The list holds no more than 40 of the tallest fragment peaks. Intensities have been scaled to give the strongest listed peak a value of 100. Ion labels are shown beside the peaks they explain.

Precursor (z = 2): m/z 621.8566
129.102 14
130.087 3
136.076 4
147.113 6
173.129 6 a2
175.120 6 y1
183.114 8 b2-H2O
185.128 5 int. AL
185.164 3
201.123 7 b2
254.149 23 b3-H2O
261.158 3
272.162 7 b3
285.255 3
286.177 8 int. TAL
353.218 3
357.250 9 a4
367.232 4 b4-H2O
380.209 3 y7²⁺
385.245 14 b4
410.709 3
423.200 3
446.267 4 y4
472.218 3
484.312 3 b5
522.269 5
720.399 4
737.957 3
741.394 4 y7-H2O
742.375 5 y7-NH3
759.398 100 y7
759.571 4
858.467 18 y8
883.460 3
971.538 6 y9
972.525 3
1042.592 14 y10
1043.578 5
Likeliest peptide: VTALVPSESAIR
ID confidence: high
PTMs: none | Theoretical neutral mass: 1241.6980 Da | Precursor error: +0.6 ppm | Share of listed intensity explained: 77% | Cleavages seen: 6 of 11 | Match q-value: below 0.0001 | From protein: Stabilin-1 (Stab1, Q8R4Y4) | Position in protein: 1022-1033 | Taxon: Mus musculus | Stretches of unproven order: V1-T2, P6-E8, S9-I11

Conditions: organism=Mus musculus. The digesting enzyme was trypsin. The instrument was Orbitrap Exploris 480, and the fragmentation method was HCD.